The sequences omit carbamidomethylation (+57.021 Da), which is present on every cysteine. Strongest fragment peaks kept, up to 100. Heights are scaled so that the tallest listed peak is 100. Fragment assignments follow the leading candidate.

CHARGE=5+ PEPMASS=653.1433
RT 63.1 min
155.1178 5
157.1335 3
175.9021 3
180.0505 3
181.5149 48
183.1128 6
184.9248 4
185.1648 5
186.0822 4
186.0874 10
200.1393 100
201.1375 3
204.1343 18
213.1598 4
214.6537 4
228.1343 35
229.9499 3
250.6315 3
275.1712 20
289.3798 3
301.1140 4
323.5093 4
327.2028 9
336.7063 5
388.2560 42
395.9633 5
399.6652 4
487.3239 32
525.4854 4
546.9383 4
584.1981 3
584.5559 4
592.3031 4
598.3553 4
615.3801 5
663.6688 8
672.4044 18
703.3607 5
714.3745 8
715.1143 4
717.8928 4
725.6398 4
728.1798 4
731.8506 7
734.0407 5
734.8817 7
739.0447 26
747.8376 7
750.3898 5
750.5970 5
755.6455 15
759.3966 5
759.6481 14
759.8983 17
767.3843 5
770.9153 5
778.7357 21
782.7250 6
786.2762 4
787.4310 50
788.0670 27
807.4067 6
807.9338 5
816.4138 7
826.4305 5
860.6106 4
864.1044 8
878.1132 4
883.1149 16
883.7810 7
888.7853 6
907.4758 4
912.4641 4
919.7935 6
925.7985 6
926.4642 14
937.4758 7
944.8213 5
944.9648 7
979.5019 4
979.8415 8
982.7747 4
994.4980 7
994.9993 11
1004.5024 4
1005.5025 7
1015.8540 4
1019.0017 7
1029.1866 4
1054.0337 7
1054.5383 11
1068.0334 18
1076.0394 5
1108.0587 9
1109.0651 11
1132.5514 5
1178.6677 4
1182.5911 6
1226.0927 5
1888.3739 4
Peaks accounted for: 200.1393 (a2) | 787.4310 (y8) | 388.2560 (y4) | 228.1343 (b2) | 487.3239 (y5) | 788.0670 (b20 3+) | 739.0447 (b19 3+) | 275.1712 (y3) | 672.4044 (y7) | 204.1343 (y2) | 883.1149 (b23 3+) | 186.0874 (int GQ) | 1108.0587 (b19 2+) | 327.2028 (b3) | 864.1044 (b22 3+) | 925.7985 (b24 3+) | 615.3801 (y6) | 770.9153 (y14 2+) | 336.7063 (y7 2+) | 826.4305 (y22 3+) | 185.1648 (int IV-CO) | 598.3553 (y6-NH3) | 213.1598 (int IV) | 301.1140 (int DGQ)
Assignment: NIVSELEQLHKVEMAHLENFLDGQVLAGK
How sure: fairly high
Monoisotopic mass: 3260.6863 Da
Error: -1.9 ppm
Bonds covered: 13 of 28
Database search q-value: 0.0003
Organism: Chlamydomonas reinhardtii
Precursor neutral mass: 3260.680 Da
Order not shown by the fragments: N1-I2, S4-E7, Q8-A15, H16-N19, G28-K29

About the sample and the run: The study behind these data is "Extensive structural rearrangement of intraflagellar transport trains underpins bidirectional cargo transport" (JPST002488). The sample was obtained from Chlamydomonas reinhardtii. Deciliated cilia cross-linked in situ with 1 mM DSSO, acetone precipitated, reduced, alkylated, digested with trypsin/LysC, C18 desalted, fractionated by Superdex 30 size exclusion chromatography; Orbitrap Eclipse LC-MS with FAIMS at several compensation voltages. Cleavage enzyme: trypsin. The peptides were measured on Orbitrap Eclipse.